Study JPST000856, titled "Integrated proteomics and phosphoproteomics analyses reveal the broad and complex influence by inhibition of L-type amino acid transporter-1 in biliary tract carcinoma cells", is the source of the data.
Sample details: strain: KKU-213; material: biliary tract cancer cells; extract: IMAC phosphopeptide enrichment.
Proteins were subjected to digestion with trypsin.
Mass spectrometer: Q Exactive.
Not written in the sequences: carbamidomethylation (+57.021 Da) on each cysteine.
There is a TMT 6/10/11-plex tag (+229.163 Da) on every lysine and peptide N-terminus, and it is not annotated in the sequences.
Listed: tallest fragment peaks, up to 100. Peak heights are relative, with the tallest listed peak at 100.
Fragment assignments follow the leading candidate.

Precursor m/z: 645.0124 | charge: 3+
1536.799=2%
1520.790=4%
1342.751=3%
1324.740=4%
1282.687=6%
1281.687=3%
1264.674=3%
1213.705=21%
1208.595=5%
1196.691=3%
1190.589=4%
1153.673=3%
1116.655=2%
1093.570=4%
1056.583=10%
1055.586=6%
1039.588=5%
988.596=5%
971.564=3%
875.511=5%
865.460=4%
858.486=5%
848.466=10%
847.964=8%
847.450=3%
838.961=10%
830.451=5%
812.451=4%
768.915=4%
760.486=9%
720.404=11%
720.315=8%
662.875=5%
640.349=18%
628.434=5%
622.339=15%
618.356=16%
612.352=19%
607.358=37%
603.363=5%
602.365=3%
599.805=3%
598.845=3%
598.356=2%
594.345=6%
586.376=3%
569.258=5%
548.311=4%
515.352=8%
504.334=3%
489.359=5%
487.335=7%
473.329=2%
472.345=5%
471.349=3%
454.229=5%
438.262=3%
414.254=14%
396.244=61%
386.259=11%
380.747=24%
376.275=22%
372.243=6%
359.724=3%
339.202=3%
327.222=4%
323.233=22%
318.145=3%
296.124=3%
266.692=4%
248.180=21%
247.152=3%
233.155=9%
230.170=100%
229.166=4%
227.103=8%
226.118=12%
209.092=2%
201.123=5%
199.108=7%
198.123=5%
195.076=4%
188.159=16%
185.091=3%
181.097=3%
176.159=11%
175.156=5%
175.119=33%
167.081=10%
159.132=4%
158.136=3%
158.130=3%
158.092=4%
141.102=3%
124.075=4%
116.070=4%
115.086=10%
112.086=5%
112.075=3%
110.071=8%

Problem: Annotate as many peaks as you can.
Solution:
y1: 175.119
y2++: 266.692
y3++: 323.233
y4: 760.486
y4++: 380.747
y5: 875.511
y5++: 438.262
y6: 988.596
y7: 1116.655
y8: 1213.705
y8++: 607.358
y9: 1342.751
y10++: 720.404
b1: 327.222
b4: 720.315
y1-NH3: 158.092
y2-NH3: 515.352
y3-NH3: 628.434
y5-NH3: 858.486
y6-NH3: 971.564
y8-NH3: 1196.691
y8-H2O++: 598.356
y8-NH3++: 598.845
y9-H2O: 1324.740
y9-H2O++: 662.875
b2-H3PO4: 396.244
b4-H3PO4: 622.339
b6-H3PO4: 847.450
b9-H3PO4: 1190.589
p-H3PO4+++: 612.352
PQL internal: 339.202
PQLD internal: 454.229
PQLDD internal: 569.258
DIK internal: 586.376
immonium R-NH3: 112.086
cleaved tag: 230.170

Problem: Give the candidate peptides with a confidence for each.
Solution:
1. PS[+79.9663]PEPQLDDIKR: 0.99

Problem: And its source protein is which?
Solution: ELL-associated factor 1 (EAF1, Q96JC9), residues 164 to 175.